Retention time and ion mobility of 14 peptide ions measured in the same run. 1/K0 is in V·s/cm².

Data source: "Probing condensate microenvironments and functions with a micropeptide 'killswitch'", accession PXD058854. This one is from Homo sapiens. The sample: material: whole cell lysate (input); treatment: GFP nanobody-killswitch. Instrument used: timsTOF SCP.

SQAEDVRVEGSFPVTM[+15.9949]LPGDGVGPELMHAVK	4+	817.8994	46.5	1.015
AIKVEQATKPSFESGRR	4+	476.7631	16.9	0.802
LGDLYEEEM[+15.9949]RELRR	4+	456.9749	33.7	0.738
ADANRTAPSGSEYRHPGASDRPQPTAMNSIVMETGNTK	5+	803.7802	25.9	1.004
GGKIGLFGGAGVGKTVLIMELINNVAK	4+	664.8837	60.7	0.954
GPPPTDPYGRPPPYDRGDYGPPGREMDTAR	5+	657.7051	26.4	0.959
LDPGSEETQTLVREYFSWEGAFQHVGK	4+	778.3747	57.0	0.978
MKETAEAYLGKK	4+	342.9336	15.9	0.693
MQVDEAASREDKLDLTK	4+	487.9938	24.4	0.801
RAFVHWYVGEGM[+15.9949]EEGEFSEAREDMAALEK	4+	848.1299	41.9	1.073
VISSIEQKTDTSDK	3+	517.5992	15.0	0.826
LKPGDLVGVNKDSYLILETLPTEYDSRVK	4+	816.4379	50.3	1.029
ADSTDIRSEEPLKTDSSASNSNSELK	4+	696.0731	21.7	0.962
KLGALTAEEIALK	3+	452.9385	34.4	0.772